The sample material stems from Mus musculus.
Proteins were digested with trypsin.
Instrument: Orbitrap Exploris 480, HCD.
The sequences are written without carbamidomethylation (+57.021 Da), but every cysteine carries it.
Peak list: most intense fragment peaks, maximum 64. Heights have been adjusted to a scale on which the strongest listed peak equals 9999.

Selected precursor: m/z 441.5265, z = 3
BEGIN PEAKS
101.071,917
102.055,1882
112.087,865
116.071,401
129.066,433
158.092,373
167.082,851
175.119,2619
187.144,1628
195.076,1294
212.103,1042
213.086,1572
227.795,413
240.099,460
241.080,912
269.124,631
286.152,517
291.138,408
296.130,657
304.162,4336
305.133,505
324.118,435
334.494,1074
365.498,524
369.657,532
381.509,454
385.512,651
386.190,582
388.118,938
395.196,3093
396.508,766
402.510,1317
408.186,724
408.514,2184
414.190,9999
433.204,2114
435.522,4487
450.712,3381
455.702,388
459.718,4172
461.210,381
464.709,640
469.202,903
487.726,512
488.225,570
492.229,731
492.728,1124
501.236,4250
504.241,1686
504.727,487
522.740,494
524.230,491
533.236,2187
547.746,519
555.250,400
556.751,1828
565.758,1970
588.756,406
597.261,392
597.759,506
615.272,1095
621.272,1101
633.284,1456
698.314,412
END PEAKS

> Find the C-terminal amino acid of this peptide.
Arginine, symbol R.

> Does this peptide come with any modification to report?
Yes, this peptide carries oxidation on M3.

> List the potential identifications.
#1 QEM(ox)EREAEER, probability 99%

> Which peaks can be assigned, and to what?
101.07 (a1); 102.06 (imm(E)); 112.09 (imm(R-NH3)); 158.09 (y1-NH3); 175.12 (y1); 240.10 (b2-H2O); 241.08 (b2-NH3); 286.15 (y2-H2O); 304.16 (y2); 386.19 (y6-H2O++); 388.12 (b3-NH3); 395.20 (y6++); 433.20 (y3); 435.52 (precursor-H2O+++); 450.71 (y7-H2O++); 459.72 (y7++); 501.24 (y8-CH4SO++); 504.24 (y4); 524.23 (y8-H2O++); 533.24 (y8++); 565.76 (y9-CH4SO++); 588.76 (y9-H2O++); 597.76 (y9++); 615.27 (y5-H2O); 633.28 (y5)

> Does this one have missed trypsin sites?
Cleavage was missed after R5, for a total of 1.

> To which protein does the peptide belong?
Troponin I, cardiac muscle (Tnni3, P48787), residues 60 to 69.

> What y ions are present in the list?
y1, y2, y3, y4, y5, y6, y7, y8 and y9.

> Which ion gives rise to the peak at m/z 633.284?
The ion at m/z 633.284 is y5, corresponding to the last 5 residues (EAEER), charge 1+.